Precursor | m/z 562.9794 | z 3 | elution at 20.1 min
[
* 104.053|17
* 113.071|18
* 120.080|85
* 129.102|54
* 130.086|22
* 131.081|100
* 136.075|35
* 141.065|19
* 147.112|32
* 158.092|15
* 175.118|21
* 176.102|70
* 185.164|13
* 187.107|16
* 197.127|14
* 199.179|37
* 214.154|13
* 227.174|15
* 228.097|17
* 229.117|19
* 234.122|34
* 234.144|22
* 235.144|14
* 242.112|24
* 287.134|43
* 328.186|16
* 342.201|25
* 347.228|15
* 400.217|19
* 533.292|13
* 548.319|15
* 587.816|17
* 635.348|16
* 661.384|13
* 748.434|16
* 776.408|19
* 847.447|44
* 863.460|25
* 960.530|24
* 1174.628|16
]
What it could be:
1. (cam)-TQLIDVIADKADLSK [70%]
Peak assignments:
131.081  a1
129.102  y1-18
847.447  y8
287.134  b2
147.112  y1
342.201  LID internal
960.530  y9
130.086  y1-17
234.144  y2
400.217  b3
776.408  y7
587.816  y11^2
635.348  y12-18^2
328.186  IDV internal
1174.628  y11
347.228  y3
533.292  y5
661.384  y6

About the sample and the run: Digestion: trypsin. Instrument = Q Exactive HF; fragmentation = HCD.